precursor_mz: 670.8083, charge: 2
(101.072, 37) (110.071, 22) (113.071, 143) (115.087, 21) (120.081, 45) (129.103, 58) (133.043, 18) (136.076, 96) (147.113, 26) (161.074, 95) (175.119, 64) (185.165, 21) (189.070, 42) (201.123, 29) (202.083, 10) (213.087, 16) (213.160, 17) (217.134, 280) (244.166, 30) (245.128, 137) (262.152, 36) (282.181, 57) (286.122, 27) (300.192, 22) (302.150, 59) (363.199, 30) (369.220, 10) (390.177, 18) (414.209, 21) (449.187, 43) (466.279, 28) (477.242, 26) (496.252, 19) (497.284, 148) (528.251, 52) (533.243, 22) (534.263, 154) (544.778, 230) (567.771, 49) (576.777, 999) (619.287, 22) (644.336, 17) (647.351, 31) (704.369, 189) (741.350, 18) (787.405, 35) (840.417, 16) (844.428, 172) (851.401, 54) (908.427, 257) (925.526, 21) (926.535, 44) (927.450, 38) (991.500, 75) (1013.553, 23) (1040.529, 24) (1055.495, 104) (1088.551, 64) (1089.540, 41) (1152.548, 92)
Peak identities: 175.119 -> y1 +R, 262.152 -> y2 +S, 363.199 -> y3 +T, 477.242 -> y4 +N, 534.263 -> y5 +G, 647.351 -> y6 +L, 704.369 -> y7 +G, 851.401 -> y8 +M[Oxidation], 908.427 -> y9 +G, 1055.495 -> y10 +F, 528.251 -> y10²⁺, 1152.548 -> y11 +P, 576.777 -> y11²⁺, 189.070 -> b2 +GM, 286.122 -> b3 +P, 787.405 -> y8-CH4SO, 844.428 -> y9-CH4SO, 991.500 -> y10-CH4SO, 496.252 -> y10-CH4SO²⁺, 1088.551 -> y11-CH4SO, 544.778 -> y11-CH4SO²⁺, 567.771 -> y11-H2O²⁺, 161.074 -> a2, 217.134 -> PF-CO internal, 245.128 -> PF internal, 302.150 -> PFG internal, 449.187 -> PFGM[Oxidation] internal, 619.287 -> PFGM[Oxidation]GL internal, 120.081 -> Imm-F
Possible peptides:
#1 GMPFGM[Oxidation]GLGNTSR, near certain, 99%
Modifications: oxidation on M6; Chemical formula: C55H89N17O18S2; Error: +0.6 ppm; Explained intensity: 76%; Bonds covered: 11 of 12; From protein: Trinucleotide repeat-containing gene 6B protein (TNRC6B, Q9UPQ9); Position in protein: 393-405; Organism: Homo sapiens; Order taken from the database: G1-M2

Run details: Sample origin: Homo sapiens. Experimental condition: strain: HEK293T; medium: DMEM with 10% fetal calf serum and 2 mM glutamine; method: Q Exactive, HCD, label-free. Proteins were proteolysed with trypsin. The fragmentation method was HCD.